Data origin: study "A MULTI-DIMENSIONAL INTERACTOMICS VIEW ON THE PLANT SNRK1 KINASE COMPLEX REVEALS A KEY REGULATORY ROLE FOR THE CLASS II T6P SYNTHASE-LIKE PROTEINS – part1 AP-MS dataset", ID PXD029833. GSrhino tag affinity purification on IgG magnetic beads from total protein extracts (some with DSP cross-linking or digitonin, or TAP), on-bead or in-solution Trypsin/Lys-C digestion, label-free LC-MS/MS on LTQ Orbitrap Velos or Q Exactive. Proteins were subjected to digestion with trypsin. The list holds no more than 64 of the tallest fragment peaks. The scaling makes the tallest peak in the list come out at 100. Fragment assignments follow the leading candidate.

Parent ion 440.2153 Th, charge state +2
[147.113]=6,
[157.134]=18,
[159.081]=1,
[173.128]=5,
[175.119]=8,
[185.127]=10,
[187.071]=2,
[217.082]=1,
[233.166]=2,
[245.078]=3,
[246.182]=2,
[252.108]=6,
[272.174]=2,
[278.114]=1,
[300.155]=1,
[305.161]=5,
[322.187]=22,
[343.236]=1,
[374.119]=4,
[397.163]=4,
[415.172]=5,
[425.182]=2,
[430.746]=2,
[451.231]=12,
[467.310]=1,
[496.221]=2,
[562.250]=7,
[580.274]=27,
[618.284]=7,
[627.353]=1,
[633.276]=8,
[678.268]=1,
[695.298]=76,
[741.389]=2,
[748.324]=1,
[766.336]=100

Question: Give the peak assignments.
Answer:
157.134: a2
175.119: y1
185.127: b2
187.071: internal AD
217.082: internal DE-CO
245.078: internal DE
300.155: b3
305.161: y2-NH3
322.187: y2
374.119: internal DEE
451.231: y3
580.274: y4
678.268: y5-NH3
695.298: y5
748.324: y6-H2O
766.336: y6

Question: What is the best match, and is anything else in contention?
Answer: IADEEFR [99%]

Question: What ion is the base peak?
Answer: The peak at m/z 766.336 is y6: the last 6 residues (ADEEFR), charge 1+.

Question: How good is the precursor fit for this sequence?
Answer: The calculated m/z equals 440.2140; accordingly, the error equals +3.0 ppm.

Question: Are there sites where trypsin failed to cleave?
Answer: There are none.

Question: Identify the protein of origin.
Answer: (thale cress) hypothetical protein (At5g49210, A0A7G2FHW9), residues 130 to 136 (shared; other genes: 3).